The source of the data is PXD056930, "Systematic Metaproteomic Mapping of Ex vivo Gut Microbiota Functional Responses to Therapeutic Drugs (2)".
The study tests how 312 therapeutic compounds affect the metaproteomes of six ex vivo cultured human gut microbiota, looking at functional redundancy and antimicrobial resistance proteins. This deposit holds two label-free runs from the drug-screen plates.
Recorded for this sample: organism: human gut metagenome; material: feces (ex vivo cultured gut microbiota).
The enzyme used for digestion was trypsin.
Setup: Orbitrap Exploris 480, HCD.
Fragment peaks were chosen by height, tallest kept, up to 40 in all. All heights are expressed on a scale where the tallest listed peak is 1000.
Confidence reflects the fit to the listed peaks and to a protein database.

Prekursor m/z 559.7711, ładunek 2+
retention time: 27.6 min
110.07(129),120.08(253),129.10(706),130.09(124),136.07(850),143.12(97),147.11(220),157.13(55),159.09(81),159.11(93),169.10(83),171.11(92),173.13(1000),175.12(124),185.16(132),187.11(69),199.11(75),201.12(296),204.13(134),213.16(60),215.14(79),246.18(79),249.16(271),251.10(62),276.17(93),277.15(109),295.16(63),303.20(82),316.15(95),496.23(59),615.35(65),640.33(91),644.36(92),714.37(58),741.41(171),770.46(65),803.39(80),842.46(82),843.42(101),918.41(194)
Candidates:
1) SLDYSSYVGK | 0.99
Calculated mass: 1117.5292 Da
Error: -1.3 ppm
Intensity explained: 62%
Bond coverage: 7 of 9
Residues the ladder does not order: S1-L2, S6-Y7
Peak annotations: {"129.10": "y1-H2O", "130.09": "y1-NH3", "136.07": "Imm-Y", "147.11": "y1", "173.13": "a2", "187.11": "y2-NH3", "201.12": "b2", "204.13": "y2", "251.10": "int YS", "277.15": "y5++", "303.20": "y3", "316.15": "b3", "640.33": "y6", "803.39": "y7", "918.41": "y8"}